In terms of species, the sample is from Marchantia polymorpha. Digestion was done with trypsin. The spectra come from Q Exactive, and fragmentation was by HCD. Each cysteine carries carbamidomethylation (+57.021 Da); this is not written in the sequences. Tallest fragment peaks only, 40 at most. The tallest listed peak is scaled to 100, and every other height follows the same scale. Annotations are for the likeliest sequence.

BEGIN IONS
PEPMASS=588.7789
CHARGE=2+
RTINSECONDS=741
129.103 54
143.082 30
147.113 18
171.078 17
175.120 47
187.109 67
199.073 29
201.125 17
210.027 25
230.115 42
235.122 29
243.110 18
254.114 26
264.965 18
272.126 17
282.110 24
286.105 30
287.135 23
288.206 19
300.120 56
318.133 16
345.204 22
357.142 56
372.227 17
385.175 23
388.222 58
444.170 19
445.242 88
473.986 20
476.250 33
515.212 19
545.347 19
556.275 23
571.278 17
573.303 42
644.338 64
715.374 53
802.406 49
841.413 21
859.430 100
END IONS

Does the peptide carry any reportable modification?
Yes. The peptide carries the following: acetylation on the N-terminus.

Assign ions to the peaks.
147.113 -> y1 +K, 388.222 -> y4 +PGS, 445.242 -> y5 +G, 573.303 -> y6 +Q, 644.338 -> y7 +A, 715.374 -> y8 +A, 802.406 -> y9 +S, 859.430 -> y10 +G, 318.133 -> b3 +[+42.0106]-SST, 129.103 -> y1-H2O, 556.275 -> y6-NH3, 841.413 -> y10-H2O, 199.073 -> b2-H2O, 300.120 -> b3-H2O, 357.142 -> b4-H2O, 444.170 -> b5-H2O, 515.212 -> b6-H2O, 143.082 -> int(AA), 230.115 -> int(SAA), 287.135 -> int(GSAA)

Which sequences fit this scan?
[+42.0106]-SSTGSAAQGPGSK (0.99)

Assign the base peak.
The annotation at m/z 859.430 is y10, which stands for the last 10 residues (GSAAQGPGSK), charge 1+.